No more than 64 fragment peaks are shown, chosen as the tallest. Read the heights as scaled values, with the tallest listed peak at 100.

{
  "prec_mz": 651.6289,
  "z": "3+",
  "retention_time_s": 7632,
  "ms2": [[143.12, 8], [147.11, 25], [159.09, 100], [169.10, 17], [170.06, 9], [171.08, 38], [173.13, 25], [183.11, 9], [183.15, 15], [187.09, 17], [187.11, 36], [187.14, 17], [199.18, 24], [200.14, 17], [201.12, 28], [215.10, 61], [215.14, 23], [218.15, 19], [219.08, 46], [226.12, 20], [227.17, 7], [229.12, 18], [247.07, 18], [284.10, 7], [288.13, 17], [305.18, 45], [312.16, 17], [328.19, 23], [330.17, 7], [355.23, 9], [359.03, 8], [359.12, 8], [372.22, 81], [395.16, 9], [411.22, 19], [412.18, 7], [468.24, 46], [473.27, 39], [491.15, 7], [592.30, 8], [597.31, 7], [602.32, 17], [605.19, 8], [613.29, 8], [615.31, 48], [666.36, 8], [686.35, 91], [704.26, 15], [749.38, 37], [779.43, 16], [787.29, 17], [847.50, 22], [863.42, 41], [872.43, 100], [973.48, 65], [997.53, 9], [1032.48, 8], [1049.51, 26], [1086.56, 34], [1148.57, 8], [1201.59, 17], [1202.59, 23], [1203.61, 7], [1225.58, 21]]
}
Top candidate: DMEDNVTVWNFETPQK
Chance of being right: 0.99
Mods: none | Molecular formula: C85H125N21O30S | Theoretical neutral mass: 1951.8622 Da | Precursor error: +1.4 ppm | Share of listed intensity explained: 31% | Bond coverage: 13 of 15 | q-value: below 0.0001 | Order not shown by the fragments: E3-D4, P14-Q15
Ion assignments: {"159.09": "imm(W)", "372.22": "y3+", "219.08": "a2+", "863.42": "y7+", "473.27": "y4+", "749.38": "y6+", "1049.51": "y8+", "147.11": "y1+", "247.07": "b2+", "787.29": "b7-H2O+", "602.32": "y5+", "704.26": "b6+", "605.19": "b5+", "1032.48": "y8-NH3+", "613.29": "y15+++", "1148.57": "y9+", "491.15": "b4+"}
Probable second peptide in the scan: VDLTWAFYSAK (2+, m/z 650.83): b2+ 215.10, y2+ 218.15, y3+ 305.18, b3+ 328.19, y4+ 468.24, b5+ 615.31, b6+ 686.35, y7+ 872.43, y8+ 973.48, y9+ 1086.56, y10+ 1201.59

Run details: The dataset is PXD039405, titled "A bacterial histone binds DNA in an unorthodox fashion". Sample details: organism: Bdellovibrio bacteriovorus; material: cells; extract: whole cell extract; method: Q Exactive, HCD, 120 min gradient. Digestion enzyme: trypsin. Fragmentation mode: HCD.